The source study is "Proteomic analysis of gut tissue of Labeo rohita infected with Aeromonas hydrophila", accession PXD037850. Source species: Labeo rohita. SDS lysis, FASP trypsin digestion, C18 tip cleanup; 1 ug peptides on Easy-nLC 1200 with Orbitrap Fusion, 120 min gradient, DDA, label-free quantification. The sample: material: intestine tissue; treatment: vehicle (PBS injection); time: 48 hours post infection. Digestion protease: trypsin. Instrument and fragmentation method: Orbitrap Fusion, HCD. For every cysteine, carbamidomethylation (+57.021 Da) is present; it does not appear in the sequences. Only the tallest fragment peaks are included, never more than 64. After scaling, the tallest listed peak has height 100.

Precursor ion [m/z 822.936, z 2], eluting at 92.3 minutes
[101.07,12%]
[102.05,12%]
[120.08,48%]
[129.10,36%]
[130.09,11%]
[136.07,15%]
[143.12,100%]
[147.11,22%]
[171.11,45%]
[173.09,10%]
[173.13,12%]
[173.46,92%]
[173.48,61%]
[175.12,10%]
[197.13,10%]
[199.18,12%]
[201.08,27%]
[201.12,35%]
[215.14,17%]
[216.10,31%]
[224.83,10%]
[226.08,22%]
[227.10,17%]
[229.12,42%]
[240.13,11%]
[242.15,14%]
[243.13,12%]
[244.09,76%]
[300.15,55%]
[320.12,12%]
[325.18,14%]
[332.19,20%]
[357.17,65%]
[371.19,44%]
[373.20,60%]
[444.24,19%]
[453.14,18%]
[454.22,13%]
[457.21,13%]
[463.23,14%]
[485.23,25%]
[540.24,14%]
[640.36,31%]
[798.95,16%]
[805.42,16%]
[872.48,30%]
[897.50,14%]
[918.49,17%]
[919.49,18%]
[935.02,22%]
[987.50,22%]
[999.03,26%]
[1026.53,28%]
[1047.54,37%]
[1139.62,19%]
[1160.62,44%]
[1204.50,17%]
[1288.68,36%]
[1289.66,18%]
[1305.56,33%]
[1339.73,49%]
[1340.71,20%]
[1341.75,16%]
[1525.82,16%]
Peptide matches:
#1 NELQIELQTLMQGK (high, 99%)
Modified residues: none; Intensity explained: 32%; Backbone bonds with an ion: 9 of 13; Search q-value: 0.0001; Order not shown by the fragments: N1-E2, Q8-L10, Q12-G13
Ion assignments:
- 147.11: y1
- 332.19: y3
- 463.23: y4
- 805.42: y7
- 918.49: y8
- 1047.54: y9
- 1160.62: y10
- 1288.68: y11
- 244.09: b2
- 357.17: b3
- 485.23: b4
- 129.10: y1-18
- 130.09: y1-17
- 226.08: b2-18
- 216.10: a2
- 371.19: ELQ internal
- 101.07: Imm-Q
- 102.05: Imm-E
- 919.49: y8 iso1